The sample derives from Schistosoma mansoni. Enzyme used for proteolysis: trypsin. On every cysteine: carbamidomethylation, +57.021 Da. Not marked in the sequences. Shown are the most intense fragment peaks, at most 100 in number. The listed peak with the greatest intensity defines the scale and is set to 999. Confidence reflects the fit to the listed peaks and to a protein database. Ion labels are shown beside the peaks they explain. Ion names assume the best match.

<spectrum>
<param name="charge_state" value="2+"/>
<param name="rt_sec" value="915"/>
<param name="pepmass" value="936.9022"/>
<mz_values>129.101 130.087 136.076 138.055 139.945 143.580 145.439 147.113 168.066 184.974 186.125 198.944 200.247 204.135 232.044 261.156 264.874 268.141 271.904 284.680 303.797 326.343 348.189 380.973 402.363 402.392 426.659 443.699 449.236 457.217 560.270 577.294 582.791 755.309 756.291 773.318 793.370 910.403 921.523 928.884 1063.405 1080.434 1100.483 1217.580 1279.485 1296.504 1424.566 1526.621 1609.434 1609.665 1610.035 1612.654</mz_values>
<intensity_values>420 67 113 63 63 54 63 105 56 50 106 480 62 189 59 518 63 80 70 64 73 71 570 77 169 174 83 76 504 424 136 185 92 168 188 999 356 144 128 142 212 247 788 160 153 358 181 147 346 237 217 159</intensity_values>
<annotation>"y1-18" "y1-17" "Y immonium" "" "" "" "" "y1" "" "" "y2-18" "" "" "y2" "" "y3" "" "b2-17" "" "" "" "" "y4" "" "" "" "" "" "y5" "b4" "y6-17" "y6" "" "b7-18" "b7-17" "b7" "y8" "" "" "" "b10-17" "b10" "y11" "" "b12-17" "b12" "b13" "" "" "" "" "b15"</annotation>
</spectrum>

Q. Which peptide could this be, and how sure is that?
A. QRGDNSDGSYSEQTSGGK
Certainty: near certain, 99%